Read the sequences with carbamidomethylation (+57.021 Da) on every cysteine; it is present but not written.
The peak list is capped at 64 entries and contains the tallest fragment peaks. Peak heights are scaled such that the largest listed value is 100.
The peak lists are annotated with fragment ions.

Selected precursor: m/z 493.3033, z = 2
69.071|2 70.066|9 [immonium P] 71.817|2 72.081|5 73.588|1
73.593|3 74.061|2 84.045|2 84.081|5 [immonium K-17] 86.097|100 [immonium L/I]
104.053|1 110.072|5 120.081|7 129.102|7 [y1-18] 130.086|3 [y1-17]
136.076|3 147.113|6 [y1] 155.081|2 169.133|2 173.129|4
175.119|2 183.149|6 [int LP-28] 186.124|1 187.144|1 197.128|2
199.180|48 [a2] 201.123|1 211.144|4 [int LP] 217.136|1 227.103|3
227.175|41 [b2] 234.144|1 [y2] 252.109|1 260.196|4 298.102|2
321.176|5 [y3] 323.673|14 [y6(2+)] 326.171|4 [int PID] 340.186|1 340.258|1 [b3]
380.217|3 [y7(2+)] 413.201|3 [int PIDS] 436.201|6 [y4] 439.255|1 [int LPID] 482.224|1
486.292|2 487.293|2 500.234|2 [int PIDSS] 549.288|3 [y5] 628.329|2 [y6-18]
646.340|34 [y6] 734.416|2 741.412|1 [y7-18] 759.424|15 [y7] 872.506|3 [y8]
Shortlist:
1) ILLPIDSSK | 0.90
Molecular formula: C45H80N10O14; Precursor error: +6.6 ppm; Matched intensity: 83%; Protein's organism: Nematostella vectensis; Order not shown by the fragments: none

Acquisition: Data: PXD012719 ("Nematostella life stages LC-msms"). The sample originates from Nematostella vectensis. Protease for the digest: trypsin. MS2 spectra: HCD, acquired on Q Exactive.